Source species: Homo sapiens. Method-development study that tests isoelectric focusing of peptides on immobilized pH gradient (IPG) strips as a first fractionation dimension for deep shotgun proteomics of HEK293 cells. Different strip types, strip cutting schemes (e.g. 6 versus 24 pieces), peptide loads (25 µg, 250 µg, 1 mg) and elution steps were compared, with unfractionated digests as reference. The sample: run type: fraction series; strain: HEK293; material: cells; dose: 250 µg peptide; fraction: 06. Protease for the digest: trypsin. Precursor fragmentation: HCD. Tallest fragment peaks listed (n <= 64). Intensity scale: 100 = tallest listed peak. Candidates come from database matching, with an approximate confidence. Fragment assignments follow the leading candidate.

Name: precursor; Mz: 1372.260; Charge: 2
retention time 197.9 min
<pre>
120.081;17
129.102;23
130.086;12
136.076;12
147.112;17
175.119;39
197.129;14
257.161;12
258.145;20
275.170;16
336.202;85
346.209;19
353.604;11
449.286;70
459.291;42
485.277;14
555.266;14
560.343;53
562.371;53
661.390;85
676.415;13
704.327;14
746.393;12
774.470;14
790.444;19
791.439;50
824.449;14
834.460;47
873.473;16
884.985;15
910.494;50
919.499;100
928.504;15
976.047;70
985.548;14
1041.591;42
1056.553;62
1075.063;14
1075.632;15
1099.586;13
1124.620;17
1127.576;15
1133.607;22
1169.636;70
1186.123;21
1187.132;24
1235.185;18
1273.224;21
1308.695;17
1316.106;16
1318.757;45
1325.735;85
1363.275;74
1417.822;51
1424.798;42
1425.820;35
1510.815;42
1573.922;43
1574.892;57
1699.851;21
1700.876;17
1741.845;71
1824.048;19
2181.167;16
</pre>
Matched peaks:
ion	m/z
y1 +K	147.112
y2 +Q	275.170
y3 +A	346.209
y4 +L	459.291
y5 +T	560.343
y6 +T	661.390
y7 +I	774.470
y10 +TSL	1075.632
y13 +TAA	1318.757
y14 +V	1417.822
y16 +GV	1573.922
y18 +HL	1824.048
y21 +NDQ	2181.167
b3 +VVH	336.202
b4 +L	449.286
b5 +L	562.371
b6 +N	676.415
b7 +D	791.439
b8 +Q	919.499
b9 +H	1056.553
b10 +L	1169.636
b12 +GV	1325.735
b13 +V	1424.798
b16(2+) +TAA	834.460
b17(2+) +T	884.985
b18(2+) +S	928.504
b20(2+) +LI	1041.591
y1-18	129.102
y1-17	130.086
y2-18	257.161
y2-17	258.145
b12-17	1308.695
b19-18(2+)	976.047
p-17(2+)	1363.275
Top hit: VVHLLNDQHLGVVTAATSLITTLAQK with an M+1 precursor
Estimated confidence: 90%
Close rivals: n/a
Formula: C122H208N34O37; Theoretical neutral mass: 2741.5440 Da; Intensity explained: 67%; Bonds covered: 20 of 25; Protein match: AP-2 complex subunit alpha-2 (AP2A2, O94973); Position in protein: 192-217; Species: Homo sapiens; Neutral mass: 2742.505 Da (M+1 peak)